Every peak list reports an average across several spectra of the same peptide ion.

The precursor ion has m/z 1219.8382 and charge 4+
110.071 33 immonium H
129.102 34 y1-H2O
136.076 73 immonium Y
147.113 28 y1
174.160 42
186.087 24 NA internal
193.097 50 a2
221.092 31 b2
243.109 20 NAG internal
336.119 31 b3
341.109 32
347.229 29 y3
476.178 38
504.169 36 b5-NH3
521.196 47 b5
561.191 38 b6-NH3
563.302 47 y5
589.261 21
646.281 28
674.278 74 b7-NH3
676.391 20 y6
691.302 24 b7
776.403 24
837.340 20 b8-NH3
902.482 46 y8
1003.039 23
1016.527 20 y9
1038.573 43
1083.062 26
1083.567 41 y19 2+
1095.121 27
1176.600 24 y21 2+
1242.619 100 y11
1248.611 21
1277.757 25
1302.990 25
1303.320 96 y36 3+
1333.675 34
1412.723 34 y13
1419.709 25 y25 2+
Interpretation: GYDNAGLYDPAGVGGTHVMYVLHHADKPN(deam)LYHGLPENPEISETVK
Posterior probability: 0.85
Lower-ranked matches: another sequence or form, 0.15
Formula: C218H323N57O69S; Theoretical neutral mass: 4875.3239 Da; From protein: Formate dehydrogenase-O iron-sulfur subunit (fdoH, P0AAJ5); Protein positions: 207-251; Protein's organism: Escherichia coli

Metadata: Taxon: Escherichia coli. Spectra were acquired by HCD fragmentation.